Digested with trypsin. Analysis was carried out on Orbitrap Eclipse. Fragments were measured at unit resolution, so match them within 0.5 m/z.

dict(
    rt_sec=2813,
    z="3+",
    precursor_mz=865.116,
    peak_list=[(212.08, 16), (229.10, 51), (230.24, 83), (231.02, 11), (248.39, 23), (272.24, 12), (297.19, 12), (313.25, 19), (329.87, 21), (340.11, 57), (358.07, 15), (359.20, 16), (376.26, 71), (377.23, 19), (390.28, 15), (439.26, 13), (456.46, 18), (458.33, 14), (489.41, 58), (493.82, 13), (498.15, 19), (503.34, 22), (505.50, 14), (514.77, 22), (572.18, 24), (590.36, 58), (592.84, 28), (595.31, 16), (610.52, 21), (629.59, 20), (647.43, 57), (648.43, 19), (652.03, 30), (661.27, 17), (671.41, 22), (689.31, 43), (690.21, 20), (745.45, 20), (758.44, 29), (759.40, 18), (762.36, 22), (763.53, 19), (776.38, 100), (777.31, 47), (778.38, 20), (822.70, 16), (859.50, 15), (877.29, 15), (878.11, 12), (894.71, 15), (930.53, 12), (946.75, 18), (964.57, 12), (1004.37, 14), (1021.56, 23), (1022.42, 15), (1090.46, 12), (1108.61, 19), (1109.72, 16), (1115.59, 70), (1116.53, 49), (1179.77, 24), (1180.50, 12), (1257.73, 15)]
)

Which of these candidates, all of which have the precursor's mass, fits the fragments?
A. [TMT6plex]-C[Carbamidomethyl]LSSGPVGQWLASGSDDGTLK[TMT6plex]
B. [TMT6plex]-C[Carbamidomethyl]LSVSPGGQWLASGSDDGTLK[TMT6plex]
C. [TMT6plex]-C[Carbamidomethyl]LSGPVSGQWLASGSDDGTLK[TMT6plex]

[TMT6plex]-C[Carbamidomethyl]LSVSPGGQWLASGSDDGTLK[TMT6plex] (B). b and y ions with a match: 15 for A, 17 for B and 15 for C.

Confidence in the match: 99%
Peak annotations: 376.26 = y(1); 489.41 = y(2); 647.43 = y(4); 762.36 = y(5); 439.26 = y(6)^2+; 964.57 = y(7); 1021.56 = y(8); 1108.61 = y(9); 1179.77 = y(10); 390.28 = b(1); 503.34 = b(2); 689.31 = b(4); 776.38 = b(5); 930.53 = b(7); 1115.59 = b(9); 745.45 = y(5)-NH3; 671.41 = b(4)-H2O; 758.44 = b(5)-H2O; 377.23 = y(1) isotope; 648.43 = y(4) isotope; 690.21 = b(4) isotope; 759.40 = b(5)-H2O isotope; 777.31 = b(5) isotope; 1022.42 = y(8) isotope; 1116.53 = b(9) isotope